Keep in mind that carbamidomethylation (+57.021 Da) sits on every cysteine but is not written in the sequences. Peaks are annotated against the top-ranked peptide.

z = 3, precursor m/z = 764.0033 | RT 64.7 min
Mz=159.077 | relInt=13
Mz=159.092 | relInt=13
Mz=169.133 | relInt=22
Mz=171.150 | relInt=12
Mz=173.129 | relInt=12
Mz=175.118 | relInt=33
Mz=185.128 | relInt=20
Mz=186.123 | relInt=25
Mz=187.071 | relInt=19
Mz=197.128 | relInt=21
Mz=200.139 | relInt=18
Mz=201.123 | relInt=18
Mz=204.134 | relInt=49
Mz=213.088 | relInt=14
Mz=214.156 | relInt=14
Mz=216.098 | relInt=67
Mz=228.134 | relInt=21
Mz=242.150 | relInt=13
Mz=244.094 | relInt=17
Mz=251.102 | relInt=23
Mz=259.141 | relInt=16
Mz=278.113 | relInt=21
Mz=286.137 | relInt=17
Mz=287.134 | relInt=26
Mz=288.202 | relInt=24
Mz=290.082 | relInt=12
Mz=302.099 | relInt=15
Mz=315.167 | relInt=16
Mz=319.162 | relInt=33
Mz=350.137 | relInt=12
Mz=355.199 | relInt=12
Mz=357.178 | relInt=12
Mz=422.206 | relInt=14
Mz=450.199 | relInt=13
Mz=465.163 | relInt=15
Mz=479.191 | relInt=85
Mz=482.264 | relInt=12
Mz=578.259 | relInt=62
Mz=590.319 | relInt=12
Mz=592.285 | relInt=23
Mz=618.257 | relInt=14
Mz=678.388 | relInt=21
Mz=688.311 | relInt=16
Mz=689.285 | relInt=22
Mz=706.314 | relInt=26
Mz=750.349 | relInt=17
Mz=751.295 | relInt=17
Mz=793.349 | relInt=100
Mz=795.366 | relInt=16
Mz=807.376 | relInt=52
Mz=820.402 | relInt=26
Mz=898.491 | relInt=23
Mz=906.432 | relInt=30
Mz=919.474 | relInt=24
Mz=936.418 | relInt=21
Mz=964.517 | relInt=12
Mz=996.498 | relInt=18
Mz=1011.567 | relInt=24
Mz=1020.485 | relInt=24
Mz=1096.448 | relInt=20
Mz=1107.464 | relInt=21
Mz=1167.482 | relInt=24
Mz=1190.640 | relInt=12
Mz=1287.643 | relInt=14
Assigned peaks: 793.349 [y7]; 479.191 [y4]; 216.098 [b3]; 578.259 [y5]; 204.134 [y2]; 319.162 [y3]; 906.432 [y8]; 706.314 [y6]; 287.134 [b4]; 186.123 [y2-H2O]; 1020.485 [y9]; 592.285 [y10^2+]; 689.285 [y6-NH3]; 1107.464 [b12]; 278.113 [int. YN]; 228.134 [int. NL]; 187.071 [int. GE]; 201.123 [int. LS]; 200.139 [int. NL-CO]; 751.295 [b8]; 286.137 [int. DLG]; 244.094 [int. GAD]; 688.311 [y6-H2O]; 259.141 [a4]; 315.167 [int. NLS]; 465.163 [int. YGED]; 302.099 [int. GED]; 422.206 [a5]; 618.257 [b7-H2O]; 242.150 [int. LGA]; 450.199 [b5]; 159.077 [b2]; 350.137 [int. YGE]; 357.178 [int. DLGA]; 173.129 [int. LS-CO]
Top candidate: TGGAYGEDLGADYNLSQVCDGK (0.99)
Modified residues: only the fixed ones | Formula: C95H144N26O38S | Monoisotopic mass: 2288.9856 Da | Precursor error: +1.1 ppm | Share of listed intensity explained: 62% | Protein: Fatty acid synthase (FASN, P49327) | Location: 2450-2471 | Protein's organism: Homo sapiens | Neutral mass: 2288.988 Da | Order taken from the database: T1-G2, G6-D8, L9-D12, G21-K22

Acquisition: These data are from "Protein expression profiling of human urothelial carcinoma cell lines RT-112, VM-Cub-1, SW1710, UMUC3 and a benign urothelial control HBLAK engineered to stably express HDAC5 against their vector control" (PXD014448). Organism(s): Homo sapiens. Conditions of this sample: strain: RT-112; material: cultured cells; genotype: HDAC5 overexpression (lentiviral); health: urothelial carcinoma; medium: DMEM GlutaMAX with 10% fetal calf serum. enzyme=trypsin. Fragmentation by HCD; spectra measured on Q Exactive.